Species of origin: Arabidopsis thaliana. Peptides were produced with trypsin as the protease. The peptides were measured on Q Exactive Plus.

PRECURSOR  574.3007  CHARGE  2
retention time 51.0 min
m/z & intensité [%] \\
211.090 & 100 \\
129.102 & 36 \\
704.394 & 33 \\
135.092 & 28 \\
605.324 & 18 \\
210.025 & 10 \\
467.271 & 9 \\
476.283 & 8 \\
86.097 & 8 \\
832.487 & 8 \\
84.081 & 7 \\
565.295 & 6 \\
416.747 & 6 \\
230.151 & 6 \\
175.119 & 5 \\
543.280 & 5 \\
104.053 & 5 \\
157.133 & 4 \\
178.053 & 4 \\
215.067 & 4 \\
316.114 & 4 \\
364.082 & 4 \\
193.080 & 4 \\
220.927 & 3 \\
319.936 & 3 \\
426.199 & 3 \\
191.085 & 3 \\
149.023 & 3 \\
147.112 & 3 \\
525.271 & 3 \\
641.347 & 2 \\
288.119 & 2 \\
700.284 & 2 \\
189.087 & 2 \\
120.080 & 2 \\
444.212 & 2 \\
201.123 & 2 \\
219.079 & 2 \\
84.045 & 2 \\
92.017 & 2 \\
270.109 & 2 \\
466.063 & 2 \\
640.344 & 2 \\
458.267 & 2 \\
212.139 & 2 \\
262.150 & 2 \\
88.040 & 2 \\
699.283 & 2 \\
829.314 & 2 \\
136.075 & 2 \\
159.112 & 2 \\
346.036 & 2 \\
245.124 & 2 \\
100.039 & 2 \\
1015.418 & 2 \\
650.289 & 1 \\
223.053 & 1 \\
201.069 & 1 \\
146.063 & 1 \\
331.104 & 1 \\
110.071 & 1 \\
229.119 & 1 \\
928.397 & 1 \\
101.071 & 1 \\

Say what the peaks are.
175.119 (y1), 262.150 (y2), 476.283 (y4), 605.324 (y5), 704.394 (y6), 832.487 (y7), 416.747 (y7 2+), 467.271 (y8 2+), 100.039 (b1), 215.067 (b2), 316.114 (b3), 444.212 (b4), 543.280 (b5), 245.124 (y2-NH3), 458.267 (y4-H2O), 426.199 (b4-H2O), 525.271 (b5-H2O), 288.119 (a3), 565.295 (precursor-H2O 2+), 84.045 (imm. E-H2O), 84.081 (imm. K-NH3), 86.097 (imm. L/I), 88.040 (imm. D)

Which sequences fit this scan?
[Acetyl]-GDTKVETISR
Reliability: near certain

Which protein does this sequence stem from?
BTB/POZ domain-containing protein At1g21780 (At1g21780, Q9XHZ8), residues 2 to 11 (not unique: other genes encoding it, 1).

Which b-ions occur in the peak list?
b1, b2, b3, b4 and b5.

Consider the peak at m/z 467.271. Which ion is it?
For m/z 467.271, the assignment is y8 2+: the last 8 residues (TKVETISR), charge 2+.

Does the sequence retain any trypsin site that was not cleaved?
1, on the C-terminal side of K4.